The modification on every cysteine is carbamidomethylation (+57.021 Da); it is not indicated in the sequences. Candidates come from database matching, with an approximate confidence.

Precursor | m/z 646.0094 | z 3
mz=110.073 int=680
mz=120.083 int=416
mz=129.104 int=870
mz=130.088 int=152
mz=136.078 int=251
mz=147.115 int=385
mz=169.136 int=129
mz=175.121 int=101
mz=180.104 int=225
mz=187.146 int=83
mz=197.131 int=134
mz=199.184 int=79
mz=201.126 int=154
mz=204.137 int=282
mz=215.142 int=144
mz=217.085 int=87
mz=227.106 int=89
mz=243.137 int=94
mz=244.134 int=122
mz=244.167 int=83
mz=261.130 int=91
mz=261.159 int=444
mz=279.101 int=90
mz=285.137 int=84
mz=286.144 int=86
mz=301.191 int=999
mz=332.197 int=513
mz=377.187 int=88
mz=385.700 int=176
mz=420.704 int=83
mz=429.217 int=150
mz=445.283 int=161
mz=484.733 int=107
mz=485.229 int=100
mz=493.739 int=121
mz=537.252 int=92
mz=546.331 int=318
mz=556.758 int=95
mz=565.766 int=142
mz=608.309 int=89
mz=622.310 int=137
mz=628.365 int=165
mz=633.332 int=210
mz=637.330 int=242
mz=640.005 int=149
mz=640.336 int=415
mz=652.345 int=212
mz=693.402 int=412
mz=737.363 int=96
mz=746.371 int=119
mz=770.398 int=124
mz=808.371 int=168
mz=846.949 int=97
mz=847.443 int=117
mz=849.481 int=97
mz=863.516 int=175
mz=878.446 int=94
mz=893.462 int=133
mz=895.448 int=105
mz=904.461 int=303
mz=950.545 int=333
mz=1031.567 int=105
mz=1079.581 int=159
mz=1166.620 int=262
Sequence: KDEIFHSESGLFTIAGGK
Est. probability: 0.99
Modifications: none | Monoisotopic mass: 1934.9738 Da | Backbone bonds with an ion: 15 of 17 | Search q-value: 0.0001 | Protein: Alpha-glycerophosphate oxidase (RAK27_15370, A0AAW9JXK7) | Protein's organism: Carnobacterium maltaromaticum | Neutral mass: 1935.006 Da | Order taken from the database: E3-F5
Peak assignments:
110.073  Imm-H
120.083  Imm-F
129.104  y1-H2O
130.088  y1-NH3
147.115  y1
187.146  TI-CO internal
197.131  TI-H2O internal
204.137  y2
215.142  TI internal
217.085  SE internal
227.106  b2-NH3
243.137  EI internal
244.134  b2
261.159  y3
285.137  FH internal
332.197  y4
377.187  b6-NH3^2
385.700  b6^2
420.704  b7-NH3^2
429.217  b7^2
445.283  y5
484.733  b8-H2O^2
485.229  b8-NH3^2
493.739  b8^2
537.252  b9^2
546.331  y6
556.758  b10-H2O^2
565.766  b10^2
622.310  b11^2
633.332  b5
640.005  precursor-H2O^3
640.336  precursor-NH3^3
652.345  y13^2
693.402  y7
737.363  b13-H2O^2
746.371  b13^2
770.398  b6
846.949  y16^2
863.516  y9
895.448  b17^2
904.461  y17^2
950.545  y10
1079.581  y11
1166.620  y12

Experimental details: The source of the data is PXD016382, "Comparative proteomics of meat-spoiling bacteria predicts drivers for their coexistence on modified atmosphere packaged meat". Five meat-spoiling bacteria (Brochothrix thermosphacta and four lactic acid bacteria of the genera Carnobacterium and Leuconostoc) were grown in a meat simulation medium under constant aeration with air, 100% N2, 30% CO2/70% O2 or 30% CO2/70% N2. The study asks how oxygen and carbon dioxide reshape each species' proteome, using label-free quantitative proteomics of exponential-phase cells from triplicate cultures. The sample: material: bacterial cells; medium: meat simulation medium; time: exponential growth phase. enzyme=trypsin. Peptides were fragmented with HCD and the spectra were recorded on Q Exactive HF-X.